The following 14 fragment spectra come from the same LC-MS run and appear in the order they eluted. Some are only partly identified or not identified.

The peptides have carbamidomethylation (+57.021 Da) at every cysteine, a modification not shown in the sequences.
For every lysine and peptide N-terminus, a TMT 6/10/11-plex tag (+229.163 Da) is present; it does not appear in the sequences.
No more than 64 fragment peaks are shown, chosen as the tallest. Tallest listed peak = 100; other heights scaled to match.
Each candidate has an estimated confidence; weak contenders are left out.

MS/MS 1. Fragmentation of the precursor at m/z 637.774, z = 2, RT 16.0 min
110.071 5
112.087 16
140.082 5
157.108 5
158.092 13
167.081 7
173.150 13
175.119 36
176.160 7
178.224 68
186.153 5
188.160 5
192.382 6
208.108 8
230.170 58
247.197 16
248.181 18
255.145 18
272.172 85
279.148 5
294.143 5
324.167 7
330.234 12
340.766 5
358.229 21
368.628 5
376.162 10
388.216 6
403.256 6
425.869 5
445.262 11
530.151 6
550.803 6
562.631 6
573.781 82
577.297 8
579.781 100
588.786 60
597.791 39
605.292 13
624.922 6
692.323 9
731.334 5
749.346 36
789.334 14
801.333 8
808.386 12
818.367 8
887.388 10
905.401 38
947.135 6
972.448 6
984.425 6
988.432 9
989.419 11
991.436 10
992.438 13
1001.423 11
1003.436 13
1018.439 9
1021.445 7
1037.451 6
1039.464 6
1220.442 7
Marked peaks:
272.17,y2
588.79,prec-H3PO4++
230.17,cleaved tag
905.40,b7-H3PO4
175.12,y1
749.35,b5
358.23,b1
255.15,y2-NH3
112.09,imm(R-NH3)
158.09,y1-NH3
605.29,b3
330.23,a1
445.26,b2
692.32,b4
818.37,b6-H2O
577.30,a3
157.11,y1-H2O
731.33,b5-H2O
ID: QSCSGSS[Phospho]PR (very likely, 95%)
Modifications: phosphorylation on S7; Calculated mass: 1273.5325 Da; Protein: Serine/arginine repetitive matrix protein 2 (Srrm2, Q8BTI8); Residues: 864-872

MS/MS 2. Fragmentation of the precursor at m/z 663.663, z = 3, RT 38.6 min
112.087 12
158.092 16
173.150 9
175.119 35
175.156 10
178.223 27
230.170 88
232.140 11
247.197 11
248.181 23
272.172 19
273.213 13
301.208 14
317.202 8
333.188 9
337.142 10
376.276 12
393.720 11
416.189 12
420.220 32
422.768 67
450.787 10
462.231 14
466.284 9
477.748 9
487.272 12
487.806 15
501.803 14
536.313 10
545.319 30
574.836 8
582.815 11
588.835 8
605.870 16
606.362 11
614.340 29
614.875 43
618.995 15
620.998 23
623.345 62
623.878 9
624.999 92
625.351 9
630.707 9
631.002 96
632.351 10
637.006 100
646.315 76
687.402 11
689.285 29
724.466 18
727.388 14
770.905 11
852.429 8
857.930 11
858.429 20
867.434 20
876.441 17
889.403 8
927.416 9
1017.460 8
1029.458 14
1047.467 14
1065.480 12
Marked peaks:
631.00,prec-H3PO4+++
230.17,cleaved tag
646.32,y6
422.77,b4++
623.35,b9-H3PO4++
175.12,y1
420.22,y4
545.32,b7++
158.09,y1-NH3
1047.47,y11-H3PO4
501.80,b6++
301.21,b1
273.21,a1
112.09,imm(R-NH3)
536.31,b7-H2O++
466.28,b5++
333.19,y3
588.84,b8++
889.40,y9-H3PO4
ID: AAKDSASSS[Phospho]PESASR (very likely, 95%)
Modifications: phosphorylation on S9; Calculated mass: 1987.9618 Da; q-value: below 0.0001; Protein: Transcription cofactor vestigial-like protein 4 (Vgll4, Q80V24); Residues: 251-265

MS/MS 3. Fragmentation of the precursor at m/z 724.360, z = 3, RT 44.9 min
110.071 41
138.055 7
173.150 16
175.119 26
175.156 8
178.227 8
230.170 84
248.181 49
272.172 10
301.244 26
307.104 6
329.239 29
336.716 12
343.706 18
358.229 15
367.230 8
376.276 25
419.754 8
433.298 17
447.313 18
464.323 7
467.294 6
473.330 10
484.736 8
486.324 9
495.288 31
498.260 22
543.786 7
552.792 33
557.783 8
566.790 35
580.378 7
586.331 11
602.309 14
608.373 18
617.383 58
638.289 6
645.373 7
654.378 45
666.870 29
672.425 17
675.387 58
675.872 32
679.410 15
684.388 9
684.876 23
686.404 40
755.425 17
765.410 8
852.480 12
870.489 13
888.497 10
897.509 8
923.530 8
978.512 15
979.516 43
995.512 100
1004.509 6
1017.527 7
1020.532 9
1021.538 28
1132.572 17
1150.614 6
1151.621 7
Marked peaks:
995.51,b8
230.17,cleaved tag
617.38,y4
110.07,imm(H)
686.40,y5-H3PO4
566.79,b9++
495.29,b2
376.28,y1
498.26,b8++
343.71,y5-H3PO4++
608.37,b3
1132.57,b9
433.30,y2
679.41,b4
358.23,b1
602.31,b10++
870.49,y7-H3PO4
557.78,b9-H2O++
484.74,y7++
580.38,a3
467.29,a2
ID: QHLASGGDHAPSS[Phospho]PSGK (likely, 80%); QHLASGGDHAPS[Phospho]SPSGK (long shot, 15%)
Protein: Structure-specific endonuclease subunit MUS81 (Mus81, Q91ZJ0); Residues: 83-99

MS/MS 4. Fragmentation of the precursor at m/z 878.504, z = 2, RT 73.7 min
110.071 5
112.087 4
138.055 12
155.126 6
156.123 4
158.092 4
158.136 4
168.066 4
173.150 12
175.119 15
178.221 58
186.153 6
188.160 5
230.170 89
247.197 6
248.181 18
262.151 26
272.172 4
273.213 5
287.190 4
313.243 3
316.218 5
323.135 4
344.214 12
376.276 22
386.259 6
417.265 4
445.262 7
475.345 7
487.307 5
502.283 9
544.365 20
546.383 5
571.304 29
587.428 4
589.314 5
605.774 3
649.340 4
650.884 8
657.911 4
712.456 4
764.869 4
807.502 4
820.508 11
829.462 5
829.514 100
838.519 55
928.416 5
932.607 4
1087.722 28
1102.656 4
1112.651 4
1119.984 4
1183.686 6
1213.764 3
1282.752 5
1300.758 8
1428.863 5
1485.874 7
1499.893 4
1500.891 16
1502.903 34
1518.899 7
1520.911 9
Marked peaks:
829.51,prec-H3PO4++
230.17,cleaved tag
571.30,b4-H3PO4
1087.72,y6
376.28,y1
544.37,y6++
344.21,b1
502.28,b3
475.35,y2
445.26,b2
1183.69,b8-H3PO4
546.38,y3
316.22,a1
1282.75,b9-H3PO4
417.27,a2
1112.65,b7-H3PO4
712.46,internal PKSAV
657.91,y9-H3PO4++
1213.76,y8-H3PO4
ID: NTGS[Phospho]PKSAVK (near certain, 99%)
Modifications: phosphorylation on S4; Calculated mass: 1754.9900 Da; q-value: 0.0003; Protein: Metastasis-associated protein MTA3 (Mta3, Q924K8); Residues: 451-460

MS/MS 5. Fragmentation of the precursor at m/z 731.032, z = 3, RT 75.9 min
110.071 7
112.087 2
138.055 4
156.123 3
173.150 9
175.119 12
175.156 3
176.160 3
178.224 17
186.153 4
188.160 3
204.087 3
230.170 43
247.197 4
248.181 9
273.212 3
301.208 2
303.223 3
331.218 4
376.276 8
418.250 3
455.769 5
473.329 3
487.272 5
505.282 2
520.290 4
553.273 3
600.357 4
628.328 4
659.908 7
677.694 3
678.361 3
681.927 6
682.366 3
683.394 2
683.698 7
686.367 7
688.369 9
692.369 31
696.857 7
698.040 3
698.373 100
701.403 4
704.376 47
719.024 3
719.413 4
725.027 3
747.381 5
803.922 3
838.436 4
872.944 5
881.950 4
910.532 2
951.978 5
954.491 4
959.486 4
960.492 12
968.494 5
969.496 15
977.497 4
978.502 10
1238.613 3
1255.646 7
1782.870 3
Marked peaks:
698.37,prec-H3PO4+++
230.17,cleaved tag
175.12,y1
696.86,y10++
1255.65,y9
110.07,imm(H)
487.27,b3-H3PO4
747.38,y11++
455.77,y6++
520.29,y7++
701.40,b5-H3PO4
600.36,b4-H3PO4
838.44,y13-H3PO4++
881.95,y14-H3PO4++
331.22,b1
628.33,y9++
803.92,y12++
1238.61,y9-NH3
303.22,a1
725.03,prec-H2O+++
418.25,b2
553.27,y5
910.53,y6
112.09,imm(R-NH3)
ID: TSS[Phospho]LTHSEEKSSGFR (very likely, 95%)
Modifications: phosphorylation on S3; Calculated mass: 2190.0724 Da; Protein: Ran-binding protein 3 (Ranbp3, Q9CT10); Residues: 56-70

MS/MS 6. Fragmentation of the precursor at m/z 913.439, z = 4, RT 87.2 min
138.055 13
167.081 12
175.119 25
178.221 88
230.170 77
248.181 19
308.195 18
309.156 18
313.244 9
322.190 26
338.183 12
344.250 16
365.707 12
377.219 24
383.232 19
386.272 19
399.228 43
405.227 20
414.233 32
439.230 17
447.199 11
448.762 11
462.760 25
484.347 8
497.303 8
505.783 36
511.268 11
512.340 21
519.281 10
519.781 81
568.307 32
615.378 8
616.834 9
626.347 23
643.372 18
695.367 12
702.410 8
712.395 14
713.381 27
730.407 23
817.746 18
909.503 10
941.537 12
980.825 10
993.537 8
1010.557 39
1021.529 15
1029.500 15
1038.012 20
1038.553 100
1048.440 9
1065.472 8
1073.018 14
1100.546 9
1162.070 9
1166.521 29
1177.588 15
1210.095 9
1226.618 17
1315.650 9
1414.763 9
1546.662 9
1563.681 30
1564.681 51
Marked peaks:
1038.55,b7
519.78,b7++
230.17,cleaved tag
1564.68,y14-CH4SO iso1
1010.56,a7
568.31,b8++
414.23,b5++
1563.68,y14-CH4SO
1166.52,y10-CH4SO
713.38,b4-NH3
322.19,b3++
175.12,y1
462.76,b6++
730.41,b4
626.35,b3-NH3
512.34,internal PGK
405.23,b5-H2O++
386.27,b1
309.16,internal PPN
643.37,b3
308.20,internal PPI
439.23,y3
1021.53,b7-NH3
712.40,b4-H2O
365.71,b4++
338.18,y2
511.27,b7-NH3++
616.83,b9++
1414.76,b11-H3PO4
702.41,a4
615.38,a3
497.30,b2-NH3
1065.47,y9-CH4SO
ID: RQESPPNPPIS[Phospho]PGKPANDTNSNNNM[Oxidation]TYR (toss-up, 60%); RQESPPNPPISPGKPANDTNS[Phospho]NNNM[Oxidation]TYR (long shot, 15%); RQESPPNPPISPGKPANDT[Phospho]NSNNNM[Oxidation]TYR (long shot, 15%)
Protein: Activating transcription factor 7-interacting protein 1 (Atf7ip, Q7TT18); Residues: 697-724

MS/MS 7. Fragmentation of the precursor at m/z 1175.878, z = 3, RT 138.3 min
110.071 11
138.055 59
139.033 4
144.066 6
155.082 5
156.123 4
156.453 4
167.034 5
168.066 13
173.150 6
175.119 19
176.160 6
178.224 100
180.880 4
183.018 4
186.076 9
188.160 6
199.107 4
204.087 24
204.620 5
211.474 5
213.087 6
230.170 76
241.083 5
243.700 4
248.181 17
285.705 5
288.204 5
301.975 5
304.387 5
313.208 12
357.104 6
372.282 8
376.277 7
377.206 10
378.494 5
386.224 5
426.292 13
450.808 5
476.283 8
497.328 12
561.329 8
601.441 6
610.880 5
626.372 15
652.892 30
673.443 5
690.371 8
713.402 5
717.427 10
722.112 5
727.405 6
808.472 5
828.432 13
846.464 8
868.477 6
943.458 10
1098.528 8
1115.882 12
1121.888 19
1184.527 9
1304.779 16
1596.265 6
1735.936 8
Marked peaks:
230.17,cleaved tag
652.89,y9++
175.12,y1
1304.78,y9
626.37,b4-CH4SO
426.29,b2-CH4SO
497.33,b3-CH4SO
377.21,b1
717.43,y6
846.46,y7
1735.94,y13
476.28,y4
561.33,b3
690.37,b4
868.48,y13++
288.20,y2
ID: M[Oxidation]LAES[Phospho]DDSGDEESVSQTDKTELQSTLR (likely, 75%); M[Oxidation]LAESDDS[Phospho]GDEESVSQTDKTELQSTLR (long shot, 10%); another sequence or form (long shot, 15%)
Protein: Oxysterol-binding protein 1 (Osbp, Q3B7Z2); Residues: 184-210

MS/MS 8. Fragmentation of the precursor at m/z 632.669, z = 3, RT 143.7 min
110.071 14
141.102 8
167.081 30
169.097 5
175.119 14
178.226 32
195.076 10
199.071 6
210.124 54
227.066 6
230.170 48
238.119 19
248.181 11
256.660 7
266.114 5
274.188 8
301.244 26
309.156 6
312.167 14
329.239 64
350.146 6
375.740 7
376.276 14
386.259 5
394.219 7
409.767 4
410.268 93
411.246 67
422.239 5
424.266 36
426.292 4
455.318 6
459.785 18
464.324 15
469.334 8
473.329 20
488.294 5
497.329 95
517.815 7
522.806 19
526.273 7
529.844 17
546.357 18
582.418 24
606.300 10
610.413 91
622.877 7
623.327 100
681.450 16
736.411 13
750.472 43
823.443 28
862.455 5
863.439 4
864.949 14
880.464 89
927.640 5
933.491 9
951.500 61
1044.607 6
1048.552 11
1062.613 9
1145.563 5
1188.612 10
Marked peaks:
623.33,y5
497.33,b3
610.41,b4
880.46,y8
411.25,y3
329.24,b1
951.50,y9
230.17,cleaved tag
750.47,b6-H3PO4
823.44,y7
301.24,a1
582.42,a4
681.45,b5
175.12,y1
110.07,imm(H)
312.17,y5++
736.41,y6
1048.55,y10
606.30,y5-NH3
1188.61,y12-H3PO4
1062.61,b10-H3PO4
933.49,y9-H2O
469.33,a3
141.10,internal PA-CO
274.19,y2
526.27,y4
394.22,y3-NH3
350.15,internal PDH
862.46,y8-H2O
169.10,internal PA
863.44,y8-NH3
426.29,b2
ID: VPALAS[Phospho]PAGSLPDHVR (near certain, 99%)
Modifications: phosphorylation on S6; Calculated mass: 1894.9869 Da; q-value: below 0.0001; Protein: DNA (cytosine-5)-methyltransferase 1 (Dnmt1, P13864); Residues: 10-25

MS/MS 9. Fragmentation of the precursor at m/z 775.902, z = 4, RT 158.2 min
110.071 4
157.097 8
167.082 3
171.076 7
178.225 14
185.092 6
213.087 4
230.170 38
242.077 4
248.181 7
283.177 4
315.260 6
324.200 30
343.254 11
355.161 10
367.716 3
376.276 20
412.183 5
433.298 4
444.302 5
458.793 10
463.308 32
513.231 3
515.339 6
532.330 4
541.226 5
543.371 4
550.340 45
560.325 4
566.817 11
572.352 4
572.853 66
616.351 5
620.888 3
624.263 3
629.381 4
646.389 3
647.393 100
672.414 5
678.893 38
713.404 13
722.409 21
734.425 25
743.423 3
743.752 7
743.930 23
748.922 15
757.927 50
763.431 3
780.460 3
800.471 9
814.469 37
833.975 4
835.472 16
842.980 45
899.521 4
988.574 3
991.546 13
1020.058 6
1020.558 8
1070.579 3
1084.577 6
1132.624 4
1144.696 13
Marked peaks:
647.39,y4
572.85,b6++
757.93,b10++
550.34,y3
842.98,b12++
230.17,cleaved tag
678.89,b8++
814.47,b11++
463.31,y2
324.20,y4++
734.43,y5
722.41,b9++
376.28,y1
835.47,y6
748.92,b10-H2O++
1144.70,b6
713.40,b9-H2O++
991.55,b15-H3PO4++
343.25,b1
1020.56,b16-H3PO4++ iso1
157.10,internal SP-CO
185.09,internal SP
515.34,b5++
1020.06,b16-H3PO4++
315.26,a1
1084.58,b17-H3PO4++
444.30,b2
672.41,b4
899.52,b13++
213.09,internal DP
543.37,b3
833.98,b12-H2O++
532.33,y3-H2O
629.38,y4-H2O
167.08,internal SP-H2O
367.72,y5++
ID: ITVEKDPDSALGIS[Phospho]DGETSPSSK (near certain, 99%)
Modifications: phosphorylation on S14; Calculated mass: 3099.5833 Da; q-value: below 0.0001; Protein: Cordon-bleu protein-like 1 (Cobll1, Q3UMF0); Residues: 533-555

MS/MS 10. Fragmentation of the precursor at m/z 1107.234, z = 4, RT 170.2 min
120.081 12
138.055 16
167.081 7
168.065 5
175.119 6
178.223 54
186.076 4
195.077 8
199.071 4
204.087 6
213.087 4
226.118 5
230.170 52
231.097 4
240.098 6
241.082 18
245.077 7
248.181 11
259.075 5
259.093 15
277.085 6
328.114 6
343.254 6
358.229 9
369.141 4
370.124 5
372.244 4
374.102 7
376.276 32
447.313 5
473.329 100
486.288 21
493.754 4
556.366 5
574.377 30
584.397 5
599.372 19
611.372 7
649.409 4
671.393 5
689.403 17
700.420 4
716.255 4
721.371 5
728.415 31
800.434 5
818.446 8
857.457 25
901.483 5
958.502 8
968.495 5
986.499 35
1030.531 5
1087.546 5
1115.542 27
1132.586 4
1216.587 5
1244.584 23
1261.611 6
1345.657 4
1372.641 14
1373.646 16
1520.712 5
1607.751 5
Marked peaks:
473.33,y2
230.17,cleaved tag
986.50,b6
376.28,y1
728.42,b4
574.38,y3
1115.54,b7
857.46,b5
1244.58,b8
486.29,b2
599.37,b3
241.08,internal EE-H2O
689.40,y4
1373.65,b9 iso1
259.09,internal EE
1372.64,b9
120.08,imm(F)
358.23,b1
958.50,a6
818.45,y5
245.08,internal DE
277.09,internal EM[Oxidation]
1030.53,y7-CH4SO
259.08,internal EM[Oxidation]-H2O
1087.55,a7
556.37,y3-H2O
1216.59,a8
968.50,b6-H2O
800.43,y5-H2O
671.39,y4-H2O
901.48,y6-CH4SO
700.42,a4
231.10,internal EE-CO
ID: QQLEEEEEQFS[Phospho]GVQM[Oxidation]DENVLNANSEEEM[Oxidation]EDTPK (toss-up, 55%); QQLEEEEEQFSGVQM[Oxidation]DENVLNANS[Phospho]EEEM[Oxidation]EDTPK (long shot, 35%)
Protein: DnaJ homolog subfamily C member 21 (Dnajc21, E9Q8D0); Residues: 347-379

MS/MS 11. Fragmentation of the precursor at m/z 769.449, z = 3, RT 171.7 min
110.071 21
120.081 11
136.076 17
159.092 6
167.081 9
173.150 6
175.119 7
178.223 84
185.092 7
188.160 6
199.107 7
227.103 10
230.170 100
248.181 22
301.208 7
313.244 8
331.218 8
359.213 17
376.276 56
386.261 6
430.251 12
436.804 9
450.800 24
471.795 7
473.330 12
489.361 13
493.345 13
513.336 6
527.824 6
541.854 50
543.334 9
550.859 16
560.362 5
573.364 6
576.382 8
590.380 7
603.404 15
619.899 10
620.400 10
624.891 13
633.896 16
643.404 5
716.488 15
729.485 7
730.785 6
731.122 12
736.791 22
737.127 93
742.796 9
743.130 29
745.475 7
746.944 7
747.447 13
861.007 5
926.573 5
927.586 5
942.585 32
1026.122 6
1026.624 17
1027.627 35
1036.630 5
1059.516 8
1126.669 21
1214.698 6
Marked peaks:
230.17,cleaved tag
376.28,y1
541.85,b6-H3PO4++
942.59,y6
450.80,b4++
736.79,prec-H3PO4+++
1126.67,y8
359.21,b1
633.90,b8-H3PO4++
716.49,y4
603.40,y3
489.36,y2
747.45,b10-H3PO4++ iso1
430.25,b2
543.33,b3
331.22,a1
471.80,y6++
590.38,b7-H3PO4++
746.94,b10-H3PO4++
ID: EALKIS[Phospho]PSPELNLK (near certain, 98%)
Modifications: phosphorylation on S6; Calculated mass: 2305.3267 Da; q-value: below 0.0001

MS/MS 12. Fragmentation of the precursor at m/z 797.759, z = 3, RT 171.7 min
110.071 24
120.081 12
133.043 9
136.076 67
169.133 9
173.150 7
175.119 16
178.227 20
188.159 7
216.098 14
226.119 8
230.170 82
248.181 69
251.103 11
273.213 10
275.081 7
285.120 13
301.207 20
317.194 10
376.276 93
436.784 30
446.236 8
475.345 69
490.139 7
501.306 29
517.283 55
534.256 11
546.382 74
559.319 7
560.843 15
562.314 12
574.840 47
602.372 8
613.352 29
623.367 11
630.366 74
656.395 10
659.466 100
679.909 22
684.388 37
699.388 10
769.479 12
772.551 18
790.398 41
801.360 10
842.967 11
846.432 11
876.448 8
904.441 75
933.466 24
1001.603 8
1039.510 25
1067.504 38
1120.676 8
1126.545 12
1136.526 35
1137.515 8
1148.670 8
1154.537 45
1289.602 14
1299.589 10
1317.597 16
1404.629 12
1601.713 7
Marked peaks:
659.47,y4
376.28,y1
230.17,cleaved tag
904.44,b6
546.38,y3
630.37,b4
475.35,y2
136.08,imm(Y)
517.28,b3
1154.54,b8
790.40,b5
1067.50,b7
1136.53,b8-H2O
1039.51,a7
772.55,y5
1317.60,b9
216.10,internal NT
1289.60,a9
1126.55,a8
1404.63,b10
251.10,internal YS
1299.59,b9-H2O
133.04,imm(C(cam))
876.45,a6
1137.52,b8-NH3
602.37,a4
275.08,internal CN
1601.71,b12-H2O
ID: GTEICNYSYSNTILAVK (near certain, 99%)
Modifications: only the fixed ones; Calculated mass: 2390.2557 Da; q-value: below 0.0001; Protein: WD repeat domain phosphoinositide-interacting protein 2 (Wipi2, Q80W47); Residues: 89-105

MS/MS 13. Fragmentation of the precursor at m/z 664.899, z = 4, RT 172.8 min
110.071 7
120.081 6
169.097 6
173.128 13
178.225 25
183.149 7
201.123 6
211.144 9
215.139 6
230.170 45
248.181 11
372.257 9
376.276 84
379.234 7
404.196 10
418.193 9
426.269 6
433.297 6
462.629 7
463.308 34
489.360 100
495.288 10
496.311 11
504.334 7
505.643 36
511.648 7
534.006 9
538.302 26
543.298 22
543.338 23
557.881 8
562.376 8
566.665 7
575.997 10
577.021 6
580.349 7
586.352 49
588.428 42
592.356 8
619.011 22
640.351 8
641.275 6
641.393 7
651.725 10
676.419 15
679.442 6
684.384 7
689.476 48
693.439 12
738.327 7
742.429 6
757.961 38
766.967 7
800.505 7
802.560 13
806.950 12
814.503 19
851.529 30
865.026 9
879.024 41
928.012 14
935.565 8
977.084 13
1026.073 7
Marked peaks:
489.36,y2
376.28,y1
689.48,y4
230.17,cleaved tag
588.43,y3
879.02,b10-H3PO4++
757.96,b8-H3PO4++
538.30,b8+++
619.01,b10+++
814.50,b9-H3PO4++
928.01,b10++
173.13,internal TV-CO
802.56,y5
693.44,b7-H3PO4++
806.95,b8++
576.00,b9+++
495.29,b7+++
557.88,b4-H3PO4++
935.57,b11-H3PO4++
1026.07,b12-H2O++
215.14,internal LT
742.43,b7++
201.12,internal TV
ID: KTKS[Phospho]AAEELELTVLK (likely, 70%); KT[Phospho]KSAAEELELTVLK (long shot, 25%)
Protein: Alpha-catulin (Ctnnal1, O88327); Residues: 370-384

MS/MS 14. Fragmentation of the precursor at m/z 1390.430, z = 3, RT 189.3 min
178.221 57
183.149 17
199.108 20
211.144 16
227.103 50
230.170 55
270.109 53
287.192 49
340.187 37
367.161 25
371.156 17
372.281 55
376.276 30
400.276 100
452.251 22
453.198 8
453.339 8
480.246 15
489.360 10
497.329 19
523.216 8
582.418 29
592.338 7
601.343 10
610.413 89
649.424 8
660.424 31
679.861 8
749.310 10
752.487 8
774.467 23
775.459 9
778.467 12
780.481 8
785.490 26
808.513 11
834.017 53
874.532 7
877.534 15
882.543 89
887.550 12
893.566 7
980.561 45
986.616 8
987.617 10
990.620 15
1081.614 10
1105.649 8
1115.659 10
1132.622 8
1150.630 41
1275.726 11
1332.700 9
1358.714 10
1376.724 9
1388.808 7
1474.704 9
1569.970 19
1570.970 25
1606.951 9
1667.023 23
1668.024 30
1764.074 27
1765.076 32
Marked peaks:
400.28,b2
610.41,b4
882.54,y12++
372.28,a2
230.17,cleaved tag
270.11,internal PGD
834.02,y11++
227.10,internal PE
287.19,b1
980.56,b8
1150.63,b10-H3PO4
340.19,internal PEL
1765.08,y12 iso1
660.42,y4
376.28,y1
1668.02,y11 iso1
582.42,a4
1764.07,y12
785.49,y10++
367.16,internal PGDP
1570.97,y10 iso1
774.47,y5
1667.02,y11
199.11,internal PT
1569.97,y10
497.33,b3
371.16,internal PTGD
183.15,internal IP-CO
211.14,internal IP
877.53,internal PPPKEV
480.25,internal PGDPL
778.47,internal PPPKE
887.55,y6
808.51,b6
987.62,y14++
1115.66,y8
489.36,y2
1081.61,b9
1376.72,b12-H3PO4
1474.70,b12
780.48,internal PPKEV
453.20,internal PEPE
986.62,y7
649.42,internal PPPK
893.57,internal PPKEVI
ID: GIPLPTGDTS[Phospho]PEPELLPGDPLPPPKEVINGNIK (near certain, 98%)
Modifications: phosphorylation on S10; Calculated mass: 4168.2681 Da; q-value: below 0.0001; Protein: Eukaryotic translation initiation factor 3 subunit G (Eif3g, Q9Z1D1); Residues: 33-65

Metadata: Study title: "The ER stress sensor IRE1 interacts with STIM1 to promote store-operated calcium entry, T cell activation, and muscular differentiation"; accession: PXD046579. Organism: Mus musculus. Lysis, trypsin digestion, TMT labelling, pooling, Fe-NTA phosphopeptide enrichment; nanoLC C18 180 min gradient on Orbitrap Fusion Lumos, DDA with HCD MS2 in Orbitrap. Sample details: strain: mouse embryonic fibroblasts; material: cells; medium: 25 mM glucose medium; extract: Fe-NTA phosphopeptide enrichment; mixed genotypes: IRE1 knockout and IRE1 knockout with IRE1-HA re-expression. Proteolysis: trypsin. Instrument: Orbitrap Fusion Lumos (fragmentation by HCD).